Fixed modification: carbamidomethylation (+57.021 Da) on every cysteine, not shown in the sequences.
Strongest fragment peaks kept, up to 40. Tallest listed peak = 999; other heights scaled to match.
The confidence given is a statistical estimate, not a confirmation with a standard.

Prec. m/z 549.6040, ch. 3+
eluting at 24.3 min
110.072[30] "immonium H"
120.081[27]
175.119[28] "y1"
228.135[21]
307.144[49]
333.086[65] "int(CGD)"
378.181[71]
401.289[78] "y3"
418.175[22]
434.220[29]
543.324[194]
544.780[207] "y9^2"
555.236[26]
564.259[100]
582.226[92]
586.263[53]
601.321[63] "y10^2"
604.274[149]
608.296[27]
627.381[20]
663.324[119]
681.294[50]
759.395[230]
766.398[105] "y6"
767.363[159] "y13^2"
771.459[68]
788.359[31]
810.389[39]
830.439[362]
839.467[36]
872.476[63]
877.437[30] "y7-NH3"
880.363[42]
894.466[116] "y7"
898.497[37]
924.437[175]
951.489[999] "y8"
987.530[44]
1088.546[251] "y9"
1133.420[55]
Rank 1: ICGDIHGQYSDLLR (confident)
PTMs: only the fixed ones
Explained intensity: 49%
Observed mass: 1645.790 Da
Stretches of unproven order: C2-D4, Y9-D11

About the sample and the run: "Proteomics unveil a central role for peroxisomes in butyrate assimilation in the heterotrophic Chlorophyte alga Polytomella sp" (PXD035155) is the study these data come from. The sample is from Polytomella sp. SAG 198.80. Experimental condition: strain: SAG 198.80; material: cells; medium: HAP medium with acetate (1 gC/L); time: exponential growth phase. Digestion of the proteins employed trypsin. MS used: Q Exactive HF.